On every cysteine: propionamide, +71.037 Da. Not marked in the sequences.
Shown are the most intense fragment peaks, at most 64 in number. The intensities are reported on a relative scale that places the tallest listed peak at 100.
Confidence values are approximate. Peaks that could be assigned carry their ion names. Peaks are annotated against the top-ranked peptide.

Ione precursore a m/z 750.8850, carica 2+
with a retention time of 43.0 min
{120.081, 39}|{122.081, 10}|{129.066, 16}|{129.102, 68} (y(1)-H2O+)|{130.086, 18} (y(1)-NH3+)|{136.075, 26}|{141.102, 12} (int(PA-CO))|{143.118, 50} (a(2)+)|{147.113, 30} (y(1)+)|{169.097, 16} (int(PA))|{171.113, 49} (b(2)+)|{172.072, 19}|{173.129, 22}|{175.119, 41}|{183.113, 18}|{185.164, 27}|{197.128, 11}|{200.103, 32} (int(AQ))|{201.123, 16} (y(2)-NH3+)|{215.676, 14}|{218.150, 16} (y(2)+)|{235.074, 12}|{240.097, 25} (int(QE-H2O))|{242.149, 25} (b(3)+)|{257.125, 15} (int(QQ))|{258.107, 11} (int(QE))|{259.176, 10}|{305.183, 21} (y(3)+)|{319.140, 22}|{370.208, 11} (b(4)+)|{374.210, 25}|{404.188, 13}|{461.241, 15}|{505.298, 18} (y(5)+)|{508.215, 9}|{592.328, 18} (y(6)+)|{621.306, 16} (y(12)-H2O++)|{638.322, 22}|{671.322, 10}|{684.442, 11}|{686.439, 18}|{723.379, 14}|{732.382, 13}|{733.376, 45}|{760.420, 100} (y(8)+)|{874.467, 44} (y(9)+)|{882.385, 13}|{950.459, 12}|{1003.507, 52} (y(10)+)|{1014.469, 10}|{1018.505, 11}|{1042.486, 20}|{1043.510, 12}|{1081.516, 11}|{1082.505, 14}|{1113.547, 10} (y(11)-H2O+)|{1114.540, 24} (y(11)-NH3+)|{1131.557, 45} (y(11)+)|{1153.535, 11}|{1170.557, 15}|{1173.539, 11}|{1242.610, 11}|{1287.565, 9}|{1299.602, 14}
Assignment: GLAQQENPASSLSAK (0.99)
Modified residues: none; Molecular formula: C62H105N19O24; Calculated mass: 1499.7580 Da; Error: -1.7 ppm; Backbone bonds with an ion: 11 of 14; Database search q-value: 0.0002; Protein: Cyclic nucleotide-binding domain-containing protein (PANT1444_LOCUS12084, A0A7S0ER39)

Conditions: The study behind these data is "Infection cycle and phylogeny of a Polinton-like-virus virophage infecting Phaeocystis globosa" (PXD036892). Conditions of this sample: method: Q Exactive HF. The protein sample was treated with trypsin for digestion. Ion dissociation was performed by HCD.